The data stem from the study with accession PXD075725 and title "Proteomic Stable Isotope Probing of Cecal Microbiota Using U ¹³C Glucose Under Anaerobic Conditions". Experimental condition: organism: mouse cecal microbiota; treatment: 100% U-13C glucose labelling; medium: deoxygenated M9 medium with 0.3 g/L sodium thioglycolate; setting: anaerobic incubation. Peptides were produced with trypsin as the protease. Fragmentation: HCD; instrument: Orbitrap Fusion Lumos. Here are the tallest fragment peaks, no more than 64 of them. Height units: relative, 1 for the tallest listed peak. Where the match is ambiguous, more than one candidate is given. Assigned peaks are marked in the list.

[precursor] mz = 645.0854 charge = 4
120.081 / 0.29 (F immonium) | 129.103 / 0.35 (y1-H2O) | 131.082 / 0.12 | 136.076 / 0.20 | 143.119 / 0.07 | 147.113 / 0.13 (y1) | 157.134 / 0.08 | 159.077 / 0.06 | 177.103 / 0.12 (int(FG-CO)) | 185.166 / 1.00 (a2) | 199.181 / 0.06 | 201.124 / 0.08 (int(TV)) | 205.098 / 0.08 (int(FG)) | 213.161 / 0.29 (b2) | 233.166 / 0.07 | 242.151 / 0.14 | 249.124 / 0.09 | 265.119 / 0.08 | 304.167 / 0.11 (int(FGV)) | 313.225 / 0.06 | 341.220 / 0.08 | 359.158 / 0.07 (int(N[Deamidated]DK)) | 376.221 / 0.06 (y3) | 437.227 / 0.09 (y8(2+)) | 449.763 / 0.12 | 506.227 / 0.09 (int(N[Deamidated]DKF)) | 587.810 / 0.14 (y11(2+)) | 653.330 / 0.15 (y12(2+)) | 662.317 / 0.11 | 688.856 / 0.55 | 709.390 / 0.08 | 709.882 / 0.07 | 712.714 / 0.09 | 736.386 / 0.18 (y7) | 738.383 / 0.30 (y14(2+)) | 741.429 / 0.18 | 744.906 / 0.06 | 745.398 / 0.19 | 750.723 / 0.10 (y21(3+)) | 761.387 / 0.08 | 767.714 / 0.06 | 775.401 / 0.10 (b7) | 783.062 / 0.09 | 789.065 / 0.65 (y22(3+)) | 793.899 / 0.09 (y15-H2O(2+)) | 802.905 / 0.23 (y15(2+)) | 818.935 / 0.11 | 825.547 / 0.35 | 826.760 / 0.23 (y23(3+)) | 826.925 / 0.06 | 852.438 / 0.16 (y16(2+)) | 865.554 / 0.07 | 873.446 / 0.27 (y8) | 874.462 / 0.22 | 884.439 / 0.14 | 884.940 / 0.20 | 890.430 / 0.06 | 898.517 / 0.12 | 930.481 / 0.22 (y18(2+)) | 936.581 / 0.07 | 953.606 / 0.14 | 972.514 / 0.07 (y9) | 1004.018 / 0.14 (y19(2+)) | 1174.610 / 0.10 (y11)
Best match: VLN[Deamidated]DKFGVVEGLMTTVHSTTATQK
Certainty: 95%
Explained intensity: 58% | Cleavages seen: 16 of 23 | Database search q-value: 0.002 | Precursor neutral mass: 2576.312 Da | Residues whose order the peaks leave open: D4-K5, G11-L12, S18-A21, T22-Q23